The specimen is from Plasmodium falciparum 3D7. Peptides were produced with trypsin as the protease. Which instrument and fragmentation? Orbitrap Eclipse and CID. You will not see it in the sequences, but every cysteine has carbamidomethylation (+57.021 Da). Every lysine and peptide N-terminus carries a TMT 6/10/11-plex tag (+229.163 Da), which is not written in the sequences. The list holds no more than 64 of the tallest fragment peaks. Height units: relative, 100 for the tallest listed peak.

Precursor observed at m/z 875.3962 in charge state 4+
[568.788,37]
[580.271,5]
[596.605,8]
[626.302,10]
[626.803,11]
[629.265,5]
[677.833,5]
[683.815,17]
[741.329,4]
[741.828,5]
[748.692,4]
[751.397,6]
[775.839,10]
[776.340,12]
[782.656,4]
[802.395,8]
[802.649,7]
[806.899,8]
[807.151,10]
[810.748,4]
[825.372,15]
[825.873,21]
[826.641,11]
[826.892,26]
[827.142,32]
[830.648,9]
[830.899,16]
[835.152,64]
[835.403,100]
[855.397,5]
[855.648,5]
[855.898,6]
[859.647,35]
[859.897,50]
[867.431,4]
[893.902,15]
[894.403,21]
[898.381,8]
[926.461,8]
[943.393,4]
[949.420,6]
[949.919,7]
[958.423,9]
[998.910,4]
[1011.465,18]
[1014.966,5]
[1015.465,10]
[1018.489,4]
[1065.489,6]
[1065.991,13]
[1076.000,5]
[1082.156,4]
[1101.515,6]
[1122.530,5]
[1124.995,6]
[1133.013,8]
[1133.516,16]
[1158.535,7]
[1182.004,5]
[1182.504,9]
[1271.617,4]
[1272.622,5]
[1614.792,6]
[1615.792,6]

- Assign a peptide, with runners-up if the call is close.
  {"M(ox)NDEYLFLTLEHVS(ph)DDDNRDTCNK": 0.99}

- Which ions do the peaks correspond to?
  y4 = 751.397; y7^2 = 568.788; y8^2 = 626.302; y9^2 = 683.815; y10^2 = 741.329; b5 = 898.381; b6 = 1011.465; b7 = 1158.535; b8 = 1271.617; b11 = 1614.792; b17^2 = 1182.004; y11-H3PO4^2 = 775.839; y12-H3PO4^2 = 825.372; y13-H3PO4^2 = 893.902; y14-H3PO4^2 = 958.423; y15-H3PO4^2 = 1014.966; y16-H3PO4^2 = 1065.489; b12-H2O^2 = 867.431; b17-H3PO4^2 = 1133.013; y8^2 iso1 = 626.803; y10^2 iso1 = 741.828; y11-H3PO4^2 iso1 = 776.340; y12-H3PO4^2 iso1 = 825.873; y13-H3PO4^2 iso1 = 894.403; y15-H3PO4^2 iso1 = 1015.465; y16-H3PO4^2 iso1 = 1065.991; b17-H3PO4^2 iso1 = 1133.516; b17^2 iso1 = 1182.504; b8 iso1 = 1272.622; b11 iso1 = 1615.792

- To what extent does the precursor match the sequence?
  Against the calculated m/z of 875.3953, the error is +1.0 ppm.

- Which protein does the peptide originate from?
  Uncharacterized protein (PF3D7_1362800, C0H5K3), residues 960 to 983.

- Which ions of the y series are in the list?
  y4, y7, y8, y9 and y10.

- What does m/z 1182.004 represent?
  Assignment for m/z 1182.004: b17^2, i.e. the first 17 residues (MNDEYLFLTLEHVSDDD), charge 2+.